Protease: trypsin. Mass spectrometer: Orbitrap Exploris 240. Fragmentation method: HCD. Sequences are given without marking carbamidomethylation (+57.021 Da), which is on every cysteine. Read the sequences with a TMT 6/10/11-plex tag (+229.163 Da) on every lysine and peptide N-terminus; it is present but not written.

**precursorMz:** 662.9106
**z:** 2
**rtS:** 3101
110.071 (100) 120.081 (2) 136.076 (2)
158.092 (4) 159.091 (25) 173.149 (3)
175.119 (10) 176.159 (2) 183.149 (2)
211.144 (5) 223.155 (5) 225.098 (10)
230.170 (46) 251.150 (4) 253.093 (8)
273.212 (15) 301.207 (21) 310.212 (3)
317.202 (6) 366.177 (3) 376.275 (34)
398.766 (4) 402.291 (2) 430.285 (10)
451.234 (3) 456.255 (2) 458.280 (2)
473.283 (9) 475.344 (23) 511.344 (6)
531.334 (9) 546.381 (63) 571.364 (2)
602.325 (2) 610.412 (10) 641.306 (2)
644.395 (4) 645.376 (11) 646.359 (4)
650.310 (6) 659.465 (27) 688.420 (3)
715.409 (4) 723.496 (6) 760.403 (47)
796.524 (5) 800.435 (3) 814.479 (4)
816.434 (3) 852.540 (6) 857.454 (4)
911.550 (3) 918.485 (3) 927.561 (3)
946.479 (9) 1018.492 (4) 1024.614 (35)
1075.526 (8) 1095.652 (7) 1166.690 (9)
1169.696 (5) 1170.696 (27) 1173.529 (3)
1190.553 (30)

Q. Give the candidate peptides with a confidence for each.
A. APLVLEQGLR - 99%

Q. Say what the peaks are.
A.
intact tag	230.170
y9	1024.614
b1	301.207
a1	273.212
y1	175.119
b4	610.412
y4	473.283
b5	723.496
b3	511.344
b6	852.540
y1-NH3	158.092
y6	715.409
y7	814.479
y8	927.561
y4-NH3	456.255
y5	602.325
Probable co-eluting peptide: SLTNDWEDHLAVK, 3+, precursor 662.69. Ions: y1 376.275, b2 430.285, y2 475.344, b3 531.334, y3 546.381, b4 645.376, y4 659.465, b5 760.403, y5 796.524, y6 911.550, b6 946.479, b7 1075.526, b8 1190.553